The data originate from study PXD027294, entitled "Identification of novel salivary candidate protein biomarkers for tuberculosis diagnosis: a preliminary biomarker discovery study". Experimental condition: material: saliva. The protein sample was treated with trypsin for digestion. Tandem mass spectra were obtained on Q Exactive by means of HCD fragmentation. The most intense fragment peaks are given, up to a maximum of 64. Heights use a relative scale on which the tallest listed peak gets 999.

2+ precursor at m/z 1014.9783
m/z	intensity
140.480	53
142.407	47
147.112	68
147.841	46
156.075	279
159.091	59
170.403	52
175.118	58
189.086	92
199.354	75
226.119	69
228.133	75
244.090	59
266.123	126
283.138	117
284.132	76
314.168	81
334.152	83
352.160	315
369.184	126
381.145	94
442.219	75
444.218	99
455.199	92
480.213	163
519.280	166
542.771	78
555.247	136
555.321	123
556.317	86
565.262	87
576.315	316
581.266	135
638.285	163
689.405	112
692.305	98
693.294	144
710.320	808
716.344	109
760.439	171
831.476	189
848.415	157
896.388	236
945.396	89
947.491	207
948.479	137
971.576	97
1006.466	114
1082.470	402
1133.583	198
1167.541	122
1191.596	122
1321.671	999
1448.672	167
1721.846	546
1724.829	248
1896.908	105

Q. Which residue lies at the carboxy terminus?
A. Histidine (H)

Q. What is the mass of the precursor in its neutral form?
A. With 1.00728 as the proton mass, (m/z − 1.00728) × 2 = 2027.942 Da.

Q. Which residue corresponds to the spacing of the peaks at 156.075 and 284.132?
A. That is a gap of 128.057, so it matches glutamine (Q) (residue mass 128.059).

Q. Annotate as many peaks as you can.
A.
156.075	y1 +H
284.132	y2 +Q
455.199	y4 +NG
710.320	y7 +PGT
896.388	y9 +GE
1082.470	y10 +W
1448.672	y14
352.160	b3 +VDH
480.213	b4 +Q
581.266	b5 +T
638.285	b6 +G
848.415	b8 +PI
947.491	b9 +V
1133.583	b10 +W
266.123	y2-H2O
692.305	y7-H2O
693.294	y7-NH3
716.344	y14-NH3++
334.152	b3-H2O
1006.466	prec-NH3++
555.247	int. PGTNGQ
159.091	imm W

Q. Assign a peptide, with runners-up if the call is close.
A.
* VDHQTGPIVWGEPGTNGQH - confident

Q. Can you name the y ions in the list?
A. y1, y2, y4, y7, y9, y10 and y14.

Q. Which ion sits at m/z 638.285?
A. Ion: b6. m/z: 638.285. Corresponds to the first 6 residues (VDHQTG), charge 1+.

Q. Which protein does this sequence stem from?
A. Glucose-6-phosphate isomerase (GPI, P06744), residues 371 to 389.

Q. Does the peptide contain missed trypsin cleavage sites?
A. No.